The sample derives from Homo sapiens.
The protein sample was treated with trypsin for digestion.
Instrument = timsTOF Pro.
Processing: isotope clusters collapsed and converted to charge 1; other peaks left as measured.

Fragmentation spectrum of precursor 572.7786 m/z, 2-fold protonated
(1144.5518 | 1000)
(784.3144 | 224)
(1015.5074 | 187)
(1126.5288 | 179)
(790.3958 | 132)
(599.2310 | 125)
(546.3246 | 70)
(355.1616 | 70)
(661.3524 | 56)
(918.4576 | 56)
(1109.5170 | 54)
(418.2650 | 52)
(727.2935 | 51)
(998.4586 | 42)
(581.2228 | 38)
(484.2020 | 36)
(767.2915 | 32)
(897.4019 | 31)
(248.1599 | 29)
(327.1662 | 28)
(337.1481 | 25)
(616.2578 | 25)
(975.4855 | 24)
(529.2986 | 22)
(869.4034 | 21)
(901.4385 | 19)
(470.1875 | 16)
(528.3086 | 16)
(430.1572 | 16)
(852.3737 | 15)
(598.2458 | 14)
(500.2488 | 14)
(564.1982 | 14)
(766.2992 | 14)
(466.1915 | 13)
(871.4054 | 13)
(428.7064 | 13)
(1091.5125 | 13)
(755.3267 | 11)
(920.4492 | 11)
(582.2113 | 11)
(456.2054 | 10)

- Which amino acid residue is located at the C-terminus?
  K = lysine.

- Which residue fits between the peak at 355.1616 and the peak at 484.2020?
  Gap of 129.0404 observed, consistent with residue mass 129.0426 for glutamate (E).

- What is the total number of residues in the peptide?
  Length: 9 residues.

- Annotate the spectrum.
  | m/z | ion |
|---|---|
| 661.3524 | y5 |
| 790.3958 | y6 +E |
| 355.1616 | b3 +[-17.0265]-QDK |
| 484.2020 | b4 +E |
| 869.4034 | b7 +KQE |
| 1015.5074 | y8-H2O |
| 337.1481 | b3-H2O |
| 466.1915 | b4-H2O |
| 852.3737 | b7-NH3 |
| 327.1662 | a3 |
| 1144.5518 | prec |

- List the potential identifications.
  [-17.0265]-QDKEKQEEK
Match confidence: 99%

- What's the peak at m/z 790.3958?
  The ion at m/z 790.3958 is y6, corresponding to the last 6 residues (EKQEEK), charge 1+.